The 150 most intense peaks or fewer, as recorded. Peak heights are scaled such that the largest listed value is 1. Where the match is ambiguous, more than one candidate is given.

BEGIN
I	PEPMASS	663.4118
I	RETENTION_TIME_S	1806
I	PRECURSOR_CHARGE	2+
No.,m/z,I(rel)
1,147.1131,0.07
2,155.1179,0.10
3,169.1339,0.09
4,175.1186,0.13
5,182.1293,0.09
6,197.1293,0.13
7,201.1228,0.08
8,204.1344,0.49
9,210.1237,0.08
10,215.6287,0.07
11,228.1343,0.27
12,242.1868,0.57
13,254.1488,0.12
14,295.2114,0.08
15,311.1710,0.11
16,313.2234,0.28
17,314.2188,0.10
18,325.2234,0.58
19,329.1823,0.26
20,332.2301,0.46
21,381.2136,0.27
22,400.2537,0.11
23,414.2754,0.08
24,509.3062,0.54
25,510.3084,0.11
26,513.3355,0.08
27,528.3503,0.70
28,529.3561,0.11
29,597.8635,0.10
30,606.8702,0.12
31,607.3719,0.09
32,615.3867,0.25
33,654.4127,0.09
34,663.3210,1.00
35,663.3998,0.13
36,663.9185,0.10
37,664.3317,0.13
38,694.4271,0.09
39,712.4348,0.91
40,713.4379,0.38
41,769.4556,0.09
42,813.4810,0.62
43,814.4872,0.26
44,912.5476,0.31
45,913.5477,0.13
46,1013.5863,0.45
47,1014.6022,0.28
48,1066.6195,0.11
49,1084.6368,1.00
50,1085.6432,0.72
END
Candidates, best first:
1. LKATVTPSPVKGK (confidence 99%)
Elemental formula: C60H108N16O17 | Monoisotopic mass: 1324.8078 Da | Precursor error: +0.9 ppm | Explained intensity: 74% | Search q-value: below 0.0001 | Protein match: Nuclear casein kinase and cyclin dependent kinase substrate 1 (NUCKS1, A0A3Q2HS96) | Organism: Equus caballus | Neutral mass: 1324.809 Da
Peak identities: y1 (147.1131), PV-CO internal (169.1339), PV internal (197.1293), TV internal (201.1228), y2 (204.1344), b2 (242.1868), b3-H2O (295.2114), b3 (313.2234), y3-H2O (314.2188), PVK internal (325.2234), y3 (332.2301), PSPV internal (381.2136), KATV internal (400.2537), b4 (414.2754), PSPVK internal (509.3062), PSPVK internal+i (510.3084), b5 (513.3355), y5 (528.3503), y5+i (529.3561), y12-H2O^2 (597.8635), y12^2 (606.8702), y12^2+i (607.3719), y6 (615.3867), precursor-H2O^2 (654.4127), y7 (712.4348), y7+i (713.4379), y8 (813.4810), y8+i (814.4872), y9 (912.5476), y9+i (913.5477), y11-H2O (1066.6195), y11 (1084.6368), y11+i (1085.6432)

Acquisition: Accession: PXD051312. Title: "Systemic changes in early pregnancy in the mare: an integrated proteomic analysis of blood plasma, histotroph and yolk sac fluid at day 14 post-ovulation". The sample under study is from Equus caballus. The peptides result from digestion with trypsin. Fragmentation by HCD.